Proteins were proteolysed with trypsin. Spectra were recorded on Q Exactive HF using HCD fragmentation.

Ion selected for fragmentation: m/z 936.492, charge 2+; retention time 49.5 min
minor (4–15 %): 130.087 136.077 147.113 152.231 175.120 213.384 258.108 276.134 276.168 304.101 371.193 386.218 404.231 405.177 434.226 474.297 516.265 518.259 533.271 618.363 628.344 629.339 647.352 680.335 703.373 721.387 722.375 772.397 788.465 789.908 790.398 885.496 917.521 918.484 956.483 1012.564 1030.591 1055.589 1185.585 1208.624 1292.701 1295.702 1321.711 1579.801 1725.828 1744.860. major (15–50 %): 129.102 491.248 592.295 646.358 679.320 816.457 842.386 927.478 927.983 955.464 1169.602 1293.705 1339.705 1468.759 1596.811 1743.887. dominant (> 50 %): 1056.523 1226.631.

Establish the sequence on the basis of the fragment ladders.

The precursor ion at m/z 936.492 carries charge 2+, so its neutral mass is 1870.969 Da.

In the y series, reading runs from the C-terminus and begins at water plus a proton (19.018):
y1 147.113: +128.095 = K
y 434.226: +287.113 = a gap, perhaps T + W
y 491.248: +57.022 = G
y 592.295: +101.047 = T
y 679.320: +87.025 = S
y 842.386: +163.066 = Y
y 955.464: +113.078 = L/I
y 1056.523: +101.059 = T
y 1169.602: +113.079 = L/I
y 1226.631: +57.029 = G
y 1339.705: +113.074 = L/I
y 1468.759: +129.054 = E
y 1743.887: +275.128 = a gap, perhaps F + Q, or K + M(+15.99)
Interval from the last y ion to the full peptide (MH+): 128.09 = K

b ladder as read from the N-terminus, with a proton (1.007) as the base:
b2 276.168: +275.161 = a gap, perhaps F + K
b3 404.231: +128.063 = Q
b4 533.271: +129.040 = E
b5 646.358: +113.087 = L/I
b6 703.373: +57.015 = G
b7 816.457: +113.084 = L/I
b8 917.521: +101.064 = T
b9 1030.591: +113.070 = L/I
b 1596.811: +566.220 = an unassigned stretch
Subtract the last b ion from the whole peptide (MH+, less water): 257.16 = a gap, perhaps E + K, or R + T

From b 276.168, y 1743.887 and the neutral mass: 147.07 = F
From b 1596.811, y 434.226 and the neutral mass: 158.05 = a gap, perhaps A + S, or G + T
From b 1596.811, y 147.113 and the neutral mass: 129.06 = E

These singly charged ions give only part of the sequence: KFQELGLTLYSTG(158.05 Da)EK. Each L may be isoleucine.

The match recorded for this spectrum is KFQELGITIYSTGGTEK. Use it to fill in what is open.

GT accounts for the 158.05 gap (calc. 158.069).
Whole peptide: calculated 1870.968 Da, measured 1870.969.

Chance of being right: 0.99
Peak annotations:
  129.102 y1-H2O
  130.087 y1-NH3
  136.077 imm Y
  147.113 y1
  258.108 int. QE
  276.134 int. FQ
  276.168 b2
  371.193 int. QEL
  386.218 b3-H2O
  404.231 b3
  405.177 int. FQE
  434.226 y4
  491.248 y5
  518.259 int. FQEL
  533.271 b4
  592.295 y6
  618.363 a5
  628.344 b5-H2O
  629.339 b5-NH3
  646.358 b5
  679.320 y7
  703.373 b6
  788.465 a7
  789.908 b15-H2O(2+)
  790.398 b15-NH3(2+)
  816.457 b7
  842.386 y8
  917.521 b8
  927.478 p-H2O(2+)
  927.983 p-NH3(2+)
  955.464 y9
  1012.564 b9-H2O
  1030.591 b9
  1056.523 y10
  1169.602 y11
  1208.624 y12-H2O
  1226.631 y12
  1321.711 y13-H2O
  1339.705 y13
  1468.759 y14
  1579.801 b15-NH3
  1596.811 b15
  1743.887 y16